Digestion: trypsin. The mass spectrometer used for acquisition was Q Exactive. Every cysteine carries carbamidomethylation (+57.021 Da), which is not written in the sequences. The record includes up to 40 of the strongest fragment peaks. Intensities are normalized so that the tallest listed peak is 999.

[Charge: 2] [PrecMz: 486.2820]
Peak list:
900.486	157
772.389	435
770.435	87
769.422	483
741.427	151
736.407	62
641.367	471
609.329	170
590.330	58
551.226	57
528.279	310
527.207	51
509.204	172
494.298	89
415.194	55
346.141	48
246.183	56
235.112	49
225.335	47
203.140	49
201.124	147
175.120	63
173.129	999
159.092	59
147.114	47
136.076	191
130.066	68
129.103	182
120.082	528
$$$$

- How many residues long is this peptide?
  It contains 8 residues.

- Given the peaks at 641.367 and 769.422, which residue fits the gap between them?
  Gap 128.055: glutamine (Q), residue mass 128.059.

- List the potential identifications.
  REELLQLA
Conf.: 95%
Alternatives: nothing close

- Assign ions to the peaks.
  769.422 = b6, 641.367 = b5, 528.279 = b4, 741.427 = a6, 415.194 = b3, 203.140 = y2

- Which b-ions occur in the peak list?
  b3, b4, b5 and b6.

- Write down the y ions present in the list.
  y2.

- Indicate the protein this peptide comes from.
  4-hydroxy-3-methylbut-2-enyl diphosphate reductase, chloroplastic (ISPH, Q94B35), residues 459 to 466; number of other genes with the same peptide: 1.